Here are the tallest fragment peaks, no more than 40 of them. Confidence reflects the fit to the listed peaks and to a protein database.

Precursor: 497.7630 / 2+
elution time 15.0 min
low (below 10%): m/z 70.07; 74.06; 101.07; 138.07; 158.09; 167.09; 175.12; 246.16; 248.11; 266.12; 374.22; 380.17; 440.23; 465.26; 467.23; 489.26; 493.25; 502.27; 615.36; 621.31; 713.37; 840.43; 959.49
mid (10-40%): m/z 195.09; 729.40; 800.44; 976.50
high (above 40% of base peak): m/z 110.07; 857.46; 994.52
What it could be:
  HGANIQQAR - very high, 99%
Elemental formula: C40H67N17O13; Mass error: +1.0 ppm; Share of listed intensity explained: 92%; Backbone bonds with an ion: 8 of 8; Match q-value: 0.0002; Precursor neutral mass: 993.511 Da
Assignments: 175.12 is y(1) | 246.16 is y(2) | 374.22 is y(3) | 502.27 is y(4) | 615.36 is y(5) | 729.40 is y(6) | 800.44 is y(7) | 857.46 is y(8) | 195.09 is b(2) | 266.12 is b(3) | 380.17 is b(4) | 493.25 is b(5) | 621.31 is b(6) | 158.09 is y(1)-NH3 | 840.43 is y(8)-NH3 | 248.11 is b(3)-H2O | 167.09 is a(2) | 465.26 is a(5) | 994.52 is p | 101.07 is imm. Q | 110.07 is imm. H

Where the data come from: Source organism: Homo sapiens. Digestion protocol: none (no protease). Run on orbitrap.